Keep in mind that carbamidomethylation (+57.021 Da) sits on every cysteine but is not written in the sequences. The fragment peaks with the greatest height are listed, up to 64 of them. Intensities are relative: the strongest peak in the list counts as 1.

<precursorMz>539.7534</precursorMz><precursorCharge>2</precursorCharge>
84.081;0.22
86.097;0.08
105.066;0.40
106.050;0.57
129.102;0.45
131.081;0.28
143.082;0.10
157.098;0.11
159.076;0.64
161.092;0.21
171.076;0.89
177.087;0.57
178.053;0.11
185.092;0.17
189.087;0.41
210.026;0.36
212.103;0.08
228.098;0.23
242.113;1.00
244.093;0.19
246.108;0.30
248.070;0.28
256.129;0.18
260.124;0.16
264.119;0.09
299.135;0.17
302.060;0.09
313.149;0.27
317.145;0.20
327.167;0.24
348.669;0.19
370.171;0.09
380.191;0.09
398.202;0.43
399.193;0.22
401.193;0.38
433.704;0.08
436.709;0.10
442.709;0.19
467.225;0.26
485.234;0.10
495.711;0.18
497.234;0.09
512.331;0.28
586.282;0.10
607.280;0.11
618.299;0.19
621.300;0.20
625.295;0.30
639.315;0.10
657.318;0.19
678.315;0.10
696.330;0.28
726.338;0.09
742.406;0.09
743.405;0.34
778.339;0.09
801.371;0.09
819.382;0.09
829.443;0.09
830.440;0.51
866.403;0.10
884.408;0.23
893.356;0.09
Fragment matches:
  106.050 y1
  177.087 y2
  264.119 y3
  819.382 y10
  189.087 b2
  260.124 b3
  586.282 b7
  657.318 b8
  159.076 y2-H2O
  246.108 y3-H2O
  317.145 y4-H2O
  801.371 y10-H2O
  171.076 b2-H2O
  242.113 b3-H2O
  497.234 b6-H2O
  639.315 b8-H2O
  726.338 b9-H2O
  884.408 b11-H2O
  161.092 a2
  256.129 internal APS
  327.167 internal APSA
  398.202 internal PSAAA
  485.234 internal PSAAAS
Likeliest peptide: STAPSAAASASAS (almost certain, 99%)
Mods: none
Molecular formula: C42H71N13O20
Monoisotopic mass: 1077.4938 Da
Error: -1.5 ppm
Bond coverage: 7 of 12
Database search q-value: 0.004
Protein's organism: Homo sapiens
Neutral mass: 1077.492 Da
Specificity: one end was not made by the enzyme

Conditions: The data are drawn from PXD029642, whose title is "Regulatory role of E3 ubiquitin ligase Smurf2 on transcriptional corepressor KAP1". Sample organism: Homo sapiens. The sample: strain: HEK293T; material: cells; genotype: FLAG-KAP1 overexpression. Proteolysis: trypsin. Instrument: Q Exactive (fragmentation by HCD).